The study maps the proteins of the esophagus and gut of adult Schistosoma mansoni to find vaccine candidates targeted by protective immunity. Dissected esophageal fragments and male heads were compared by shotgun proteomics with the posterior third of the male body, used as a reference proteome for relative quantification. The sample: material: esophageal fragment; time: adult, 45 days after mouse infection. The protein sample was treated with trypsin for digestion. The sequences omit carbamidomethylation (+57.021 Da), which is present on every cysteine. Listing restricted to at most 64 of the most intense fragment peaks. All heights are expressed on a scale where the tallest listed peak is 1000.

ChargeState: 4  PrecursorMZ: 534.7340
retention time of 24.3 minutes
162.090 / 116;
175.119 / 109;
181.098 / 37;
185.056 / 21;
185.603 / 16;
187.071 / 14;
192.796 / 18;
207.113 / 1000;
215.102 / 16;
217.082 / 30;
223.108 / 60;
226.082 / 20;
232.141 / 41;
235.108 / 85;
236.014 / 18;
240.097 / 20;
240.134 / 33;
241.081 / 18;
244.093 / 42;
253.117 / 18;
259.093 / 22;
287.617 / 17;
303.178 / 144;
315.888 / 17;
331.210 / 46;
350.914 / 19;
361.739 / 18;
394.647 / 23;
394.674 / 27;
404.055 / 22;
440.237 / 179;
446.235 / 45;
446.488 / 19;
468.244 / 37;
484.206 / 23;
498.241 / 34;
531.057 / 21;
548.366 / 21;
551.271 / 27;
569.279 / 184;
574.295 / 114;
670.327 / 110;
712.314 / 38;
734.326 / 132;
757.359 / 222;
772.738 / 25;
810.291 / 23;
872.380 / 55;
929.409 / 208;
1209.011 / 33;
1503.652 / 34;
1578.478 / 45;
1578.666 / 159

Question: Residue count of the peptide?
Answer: Residue count: 18.

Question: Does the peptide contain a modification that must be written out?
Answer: No modifications to list.

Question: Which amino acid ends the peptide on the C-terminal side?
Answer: Arginine (R)

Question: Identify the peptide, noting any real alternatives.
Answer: SFEEKVDENEGDSTEHQR, very strong, 99%

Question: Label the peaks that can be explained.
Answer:
175.119: y1
187.071: int. EG
207.113: a2
215.102: int. VD
226.082: int. EN-H2O
235.108: b2
241.081: int. EE-H2O
244.093: int. EN
259.093: int. EE
303.178: y2
440.237: y3
551.271: y4-H2O
569.279: y4
670.327: y5
757.359: y6
872.380: y7
929.409: y8
Probable second peptide in the scan: GDYCQDVGR/2 at m/z 535.22, with y2 232.141, y3 331.210, y4 446.235, y5 574.295, y6 734.326